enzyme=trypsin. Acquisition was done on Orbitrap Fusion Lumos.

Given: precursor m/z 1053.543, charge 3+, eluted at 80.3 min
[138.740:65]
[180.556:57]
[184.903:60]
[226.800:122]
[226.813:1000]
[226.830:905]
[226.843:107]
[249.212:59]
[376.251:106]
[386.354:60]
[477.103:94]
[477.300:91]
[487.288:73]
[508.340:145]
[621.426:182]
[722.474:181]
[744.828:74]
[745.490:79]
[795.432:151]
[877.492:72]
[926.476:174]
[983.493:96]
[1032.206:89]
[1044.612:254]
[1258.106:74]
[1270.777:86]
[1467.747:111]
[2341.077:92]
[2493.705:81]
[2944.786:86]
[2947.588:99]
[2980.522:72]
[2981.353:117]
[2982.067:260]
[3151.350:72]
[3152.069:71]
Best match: [+304.2071]-ATFGNMGM[+15.9949]NDEETVALIAGGHTLGK[+304.2071]
Conf.: 90%
PTMs: a TMTpro tag on the N-terminus, oxidation on M8 and a TMTpro tag on K25
Chemical formula: C123[13C]14H222N32[15N]4O44S2
Theoretical neutral mass: 3157.6033 Da
Matched intensity: 30%
Cleavages seen: 11 of 24
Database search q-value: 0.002
Order not fixed by the main ion series: F3-N5, M8-A15, G19-H21, G24-K25
Peak assignments: 508.340 (y2), 621.426 (y3), 722.474 (y4), 487.288 (y7++), 1044.612 (y8), 1270.777 (y10), 376.251 (b1), 477.300 (b2), 795.432 (b5), 926.476 (b6), 983.493 (b7), 1032.206 (precursor-CH4SO+++)